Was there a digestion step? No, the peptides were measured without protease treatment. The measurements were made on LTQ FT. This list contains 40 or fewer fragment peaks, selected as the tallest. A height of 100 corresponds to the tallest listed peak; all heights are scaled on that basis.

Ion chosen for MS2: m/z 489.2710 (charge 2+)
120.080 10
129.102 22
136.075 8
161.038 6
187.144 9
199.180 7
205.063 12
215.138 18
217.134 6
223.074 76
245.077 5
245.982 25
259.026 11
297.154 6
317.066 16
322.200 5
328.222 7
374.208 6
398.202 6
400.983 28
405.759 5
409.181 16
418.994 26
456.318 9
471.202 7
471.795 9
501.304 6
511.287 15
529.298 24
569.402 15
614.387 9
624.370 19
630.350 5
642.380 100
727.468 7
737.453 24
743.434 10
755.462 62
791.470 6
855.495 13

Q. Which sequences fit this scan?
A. GEKTIIITC (secure)

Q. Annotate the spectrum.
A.
| m/z | ion |
|---|---|
| 642.380 | b6 |
| 223.074 | y2 |
| 755.462 | b7 |
| 737.453 | b7-H2O |
| 529.298 | b5 |
| 624.370 | b6-H2O |
| 215.138 | internal-TI |
| 511.287 | b5-H2O |
| 205.063 | y2-H2O |
| 187.144 | internal-TI-CO |
| 614.387 | a6 |
| 456.318 | internal-KTII |
| 727.468 | a7 |
| 328.222 | internal-TII |
| 398.202 | b4-H2O |
| 791.470 | y7 |
| 297.154 | b3-H2O |
| 501.304 | a5 |